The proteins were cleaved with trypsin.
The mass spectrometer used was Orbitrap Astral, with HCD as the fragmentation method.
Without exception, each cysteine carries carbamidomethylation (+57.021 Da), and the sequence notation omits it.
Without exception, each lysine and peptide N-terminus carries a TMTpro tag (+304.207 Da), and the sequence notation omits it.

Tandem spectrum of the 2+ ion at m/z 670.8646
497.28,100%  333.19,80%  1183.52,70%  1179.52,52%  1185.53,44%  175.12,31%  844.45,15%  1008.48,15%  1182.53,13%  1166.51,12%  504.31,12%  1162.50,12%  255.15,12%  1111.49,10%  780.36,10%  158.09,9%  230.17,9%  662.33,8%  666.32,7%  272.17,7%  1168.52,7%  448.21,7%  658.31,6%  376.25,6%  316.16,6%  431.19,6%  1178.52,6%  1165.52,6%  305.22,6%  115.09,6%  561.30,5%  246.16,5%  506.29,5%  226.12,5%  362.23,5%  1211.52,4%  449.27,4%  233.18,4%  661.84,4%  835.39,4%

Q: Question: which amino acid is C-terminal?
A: Arginine (R)

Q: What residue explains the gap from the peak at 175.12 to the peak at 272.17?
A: gap=97.05; residue=proline (P); residue mass=97.05

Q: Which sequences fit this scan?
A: AQPQDPQPR - 0.98

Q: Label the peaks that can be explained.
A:
- y1-NH3, 158.09
- y1, 175.12
- y2-NH3, 255.15
- y2, 272.17
- cleaved tag, 305.22
- b1, 376.25
- y4, 497.28
- b2, 504.31
- b5, 844.45

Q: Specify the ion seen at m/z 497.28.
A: m/z 497.28 is labelled y4, which refers to the last 4 residues (PQPR), charge 1+.

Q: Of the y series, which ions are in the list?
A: y1, y2 and y4.